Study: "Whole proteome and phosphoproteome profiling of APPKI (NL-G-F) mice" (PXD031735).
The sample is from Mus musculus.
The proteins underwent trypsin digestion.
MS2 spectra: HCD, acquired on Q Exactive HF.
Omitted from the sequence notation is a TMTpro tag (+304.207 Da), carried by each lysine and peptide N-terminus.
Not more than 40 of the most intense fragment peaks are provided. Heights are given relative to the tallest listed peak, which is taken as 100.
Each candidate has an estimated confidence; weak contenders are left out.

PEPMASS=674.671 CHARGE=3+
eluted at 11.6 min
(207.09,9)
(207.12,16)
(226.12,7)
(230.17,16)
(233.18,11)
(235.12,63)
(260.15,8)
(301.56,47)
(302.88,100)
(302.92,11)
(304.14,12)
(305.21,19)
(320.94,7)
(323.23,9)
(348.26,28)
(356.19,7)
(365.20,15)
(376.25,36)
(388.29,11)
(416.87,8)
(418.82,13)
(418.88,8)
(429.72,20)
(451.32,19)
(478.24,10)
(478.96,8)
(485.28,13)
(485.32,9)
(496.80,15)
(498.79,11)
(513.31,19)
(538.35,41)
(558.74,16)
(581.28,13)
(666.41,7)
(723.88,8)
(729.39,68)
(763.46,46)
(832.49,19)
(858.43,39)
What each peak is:
| m/z | ion |
|---|---|
| 451.32 | y1 |
| 538.35 | y2 |
| 666.41 | y3 |
| 763.46 | y4 |
| 376.25 | b1 |
| 513.31 | b2 |
| 729.39 | b4 |
| 365.20 | b4²⁺ |
| 858.43 | b5 |
| 429.72 | b5²⁺ |
| 478.24 | b6²⁺ |
| 832.49 | y5-H3PO4 |
| 485.28 | y6-H3PO4²⁺ |
| 356.19 | b4-H2O²⁺ |
| 581.28 | b8-H3PO4²⁺ |
| 348.26 | a1 |
| 485.32 | a2 |
| 207.12 | PH-CO internal |
| 226.12 | PQ internal |
| 235.12 | PH internal |
| 305.21 | cleaved tag |
Candidates:
1. AHTDEPHS[Phospho]PQSK | 99%
Mods: phosphorylation on S8
Calculated mass: 2020.9865 Da
Matched intensity: 61%
Backbone bonds with an ion: 9 of 11
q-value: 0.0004
Source protein: Zinc phosphodiesterase ELAC protein 2 (Elac2, Q80Y81)
Observed mass: 2020.991 Da
Order not fixed by the main ion series: T3-D4, H7-S8